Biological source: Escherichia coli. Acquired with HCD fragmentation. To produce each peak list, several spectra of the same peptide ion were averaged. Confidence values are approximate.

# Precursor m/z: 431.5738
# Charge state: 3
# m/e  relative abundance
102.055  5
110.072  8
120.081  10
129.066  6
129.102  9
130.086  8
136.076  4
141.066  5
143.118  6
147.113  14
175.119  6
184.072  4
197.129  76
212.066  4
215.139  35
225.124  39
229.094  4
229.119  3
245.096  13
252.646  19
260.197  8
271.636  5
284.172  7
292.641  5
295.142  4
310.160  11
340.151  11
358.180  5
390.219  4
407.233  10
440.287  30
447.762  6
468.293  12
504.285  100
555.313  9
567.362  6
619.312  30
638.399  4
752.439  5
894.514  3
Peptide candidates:
* NNGIAANAVALHK: 99%
Molecular formula: C55H93N19O17; Monoisotopic mass: 1291.6997 Da; Backbone bonds with an ion: 8 of 12; Stretches of unproven order: G3-I4, A10-L11
Fragment ions: [(147.113, "y1"), (468.293, "y4"), (129.102, "y1-18"), (130.086, "y1-17"), (110.072, "imm(H)"), (284.172, "y2"), (567.362, "y5"), (447.762, "y9(2+)"), (752.439, "y7"), (638.399, "y6"), (212.066, "b2-17"), (229.094, "b2"), (894.514, "y9")]